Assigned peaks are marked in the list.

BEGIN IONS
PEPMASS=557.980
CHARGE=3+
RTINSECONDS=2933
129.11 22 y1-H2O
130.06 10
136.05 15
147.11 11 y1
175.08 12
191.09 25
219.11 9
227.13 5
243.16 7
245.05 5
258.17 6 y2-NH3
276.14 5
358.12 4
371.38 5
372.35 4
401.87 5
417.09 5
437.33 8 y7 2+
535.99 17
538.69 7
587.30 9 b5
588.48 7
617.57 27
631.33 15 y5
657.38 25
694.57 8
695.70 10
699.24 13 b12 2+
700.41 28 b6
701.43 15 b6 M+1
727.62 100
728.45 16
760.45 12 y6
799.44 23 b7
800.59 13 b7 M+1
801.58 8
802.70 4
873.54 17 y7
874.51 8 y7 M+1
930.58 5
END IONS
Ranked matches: {"DRDISLVIEDLKQK": "firm, 99%"}
PTMs: none | Explained intensity: 37% | Bonds covered: 7 of 13 | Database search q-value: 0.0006 | From protein: HAUS augmin-like complex subunit 1 (Haus1, Q8BHX1) | Position in protein: 48-61 | Precursor neutral mass: 1670.918 Da

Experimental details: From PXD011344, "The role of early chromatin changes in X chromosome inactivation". The sample analysed here came from Mus musculus. The sample: strain: TX1072 female embryonic stem cell line or derived clone; material: embryonic stem cell nuclear extract; extract: anti-FLAG immunoprecipitation, on-bead digest. For digestion, trypsin was used. Precursors were fragmented using HCD; instrument: Orbitrap Fusion. MS2 resolution: low (0.5 m/z tolerance).